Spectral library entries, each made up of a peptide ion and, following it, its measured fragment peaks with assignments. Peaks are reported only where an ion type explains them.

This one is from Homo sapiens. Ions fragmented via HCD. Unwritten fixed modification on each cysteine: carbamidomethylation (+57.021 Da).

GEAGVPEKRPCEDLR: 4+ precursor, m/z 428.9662
112.087: 2 immonium R-NH3
129.066: 4 internal AG
129.102: 36 internal GV-CO
157.097: 3 internal GV
158.092: 3 y1-NH3
159.076: 56 a2
175.119: 14 y1
187.071: 33 b2
199.108: 8 internal PE-CO
227.103: 6 internal PE
228.135: 4 internal AGV
271.176: 3 y2-NH3
288.203: 100 y2
403.228: 2 y3
433.887: 72 y10^3+
466.911: 2 y11^3+
485.918: 2 y12^3+
509.594: 3 y13^3+
509.929: 3 y13^3+ 13C
511.297: 3 internal PEKR
537.280: 37 y8^2+
601.800: 18 y9^2+
641.321: 2 y10-H2O^2+
641.815: 6 y10-NH3^2+
650.327: 89 y10^2+
728.371: 3 y12^2+
789.358: 7 y6
Certainty: 99%

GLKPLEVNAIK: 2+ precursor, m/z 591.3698
129.103: 100 y1-H2O
130.087: 5 y1-NH3
143.118: 7 a2
147.113: 9 y1
260.198: 3 y2
281.199: 2 b3-H2O
285.158: 2 internal VNA
340.189: 6 internal PLE
428.252: 8 y4-NH3
439.259: 6 internal PLEV
442.268: 4 y8^2+
445.279: 4 y4
506.316: 13 y9^2+
544.349: 5 y5
553.300: 4 internal PLEVN
624.337: 9 internal PLEVNA
673.392: 6 y6
786.473: 5 y7
865.524: 2 y8-H2O
866.496: 3 y8-NH3
883.528: 88 y8
922.538: 4 b9
1011.624: 2 y9
Certainty: 99%